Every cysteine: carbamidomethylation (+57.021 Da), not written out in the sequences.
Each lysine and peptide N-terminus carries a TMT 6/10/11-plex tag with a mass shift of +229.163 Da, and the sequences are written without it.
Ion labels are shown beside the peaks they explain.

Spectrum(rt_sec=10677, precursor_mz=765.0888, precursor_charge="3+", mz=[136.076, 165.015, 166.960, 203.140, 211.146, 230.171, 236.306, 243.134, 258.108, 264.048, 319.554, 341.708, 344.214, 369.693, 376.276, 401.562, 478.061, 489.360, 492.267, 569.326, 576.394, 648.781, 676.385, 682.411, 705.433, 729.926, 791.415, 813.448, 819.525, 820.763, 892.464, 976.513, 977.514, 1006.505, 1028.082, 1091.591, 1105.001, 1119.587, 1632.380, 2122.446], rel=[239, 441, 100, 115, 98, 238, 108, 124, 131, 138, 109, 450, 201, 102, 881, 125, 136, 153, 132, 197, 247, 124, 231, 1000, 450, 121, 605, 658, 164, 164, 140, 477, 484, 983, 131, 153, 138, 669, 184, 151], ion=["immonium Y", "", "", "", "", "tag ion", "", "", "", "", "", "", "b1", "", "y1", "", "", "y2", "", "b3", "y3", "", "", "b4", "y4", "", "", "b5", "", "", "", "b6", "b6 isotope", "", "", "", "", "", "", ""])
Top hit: NPQIMYLEQELESLK
Posterior probability: 0.99
Other candidates: none
Elemental formula: C97[13C]8H171N21[15N]2O31S; Explained intensity: 45%; Source protein: Microtubule-associated tumor suppressor 1 (MTUS1, Q9ULD2); Protein positions: 1130-1144; Taxon: Homo sapiens; Precursor neutral mass: 2292.245 Da; Residues the ladder does not order: P2-Q3, L7-L11

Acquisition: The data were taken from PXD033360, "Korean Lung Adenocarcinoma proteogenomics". The sample under study is from Homo sapiens. enzyme=trypsin. Instrument: Q Exactive (fragmentation by HCD).